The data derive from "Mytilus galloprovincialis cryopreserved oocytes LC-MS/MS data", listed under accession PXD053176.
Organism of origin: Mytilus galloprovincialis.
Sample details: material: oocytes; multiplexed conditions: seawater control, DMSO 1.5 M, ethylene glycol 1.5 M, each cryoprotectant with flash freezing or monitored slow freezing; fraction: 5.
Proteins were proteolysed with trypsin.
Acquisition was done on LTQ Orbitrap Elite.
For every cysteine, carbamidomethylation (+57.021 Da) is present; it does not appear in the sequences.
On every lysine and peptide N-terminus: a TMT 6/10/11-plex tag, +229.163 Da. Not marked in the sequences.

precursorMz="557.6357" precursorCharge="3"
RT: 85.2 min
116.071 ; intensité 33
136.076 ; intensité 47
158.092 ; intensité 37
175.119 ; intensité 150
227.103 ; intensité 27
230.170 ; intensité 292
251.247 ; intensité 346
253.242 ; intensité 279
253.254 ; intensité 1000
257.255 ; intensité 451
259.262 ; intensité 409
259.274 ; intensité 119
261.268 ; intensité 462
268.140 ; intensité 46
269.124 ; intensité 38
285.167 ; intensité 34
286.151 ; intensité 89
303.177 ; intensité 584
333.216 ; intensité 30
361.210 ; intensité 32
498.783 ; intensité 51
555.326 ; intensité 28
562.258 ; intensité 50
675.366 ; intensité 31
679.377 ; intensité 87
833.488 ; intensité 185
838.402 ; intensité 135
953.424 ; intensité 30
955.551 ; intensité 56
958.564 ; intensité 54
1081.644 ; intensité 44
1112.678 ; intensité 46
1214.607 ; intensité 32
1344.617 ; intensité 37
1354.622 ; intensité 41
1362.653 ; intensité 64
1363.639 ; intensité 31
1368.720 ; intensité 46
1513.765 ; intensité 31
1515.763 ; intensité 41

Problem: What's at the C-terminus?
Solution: Arginine [R].

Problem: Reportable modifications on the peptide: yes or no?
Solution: None.

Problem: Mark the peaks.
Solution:
175.119 y1 +R
303.177 y2 +Q
562.258 y5 +GSD
838.402 y7 +YL
953.424 y8 +D
361.210 b1 +M
833.488 b3 +KD
498.783 b4 2+ +Y
555.326 b5 2+ +L
1368.720 b8 +GSD
158.092 y1-NH3
285.167 y2-H2O
286.151 y2-NH3
333.216 a1
136.076 imm. Y
230.170 intact tag

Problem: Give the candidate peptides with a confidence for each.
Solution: MKDYLGSDQR - 0.99

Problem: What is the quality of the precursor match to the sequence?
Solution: The m/z calculates to 557.6361, so the error is -0.6 ppm.

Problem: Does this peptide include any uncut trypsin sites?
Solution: Yes: after K2 (1 in all).

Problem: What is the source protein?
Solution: 26S proteasome regulatory subunit 7 (MGAL_10B022921, A0A8B6D816), residues 1 to 10.

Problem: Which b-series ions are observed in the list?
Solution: b1, b3, b4, b5 and b8.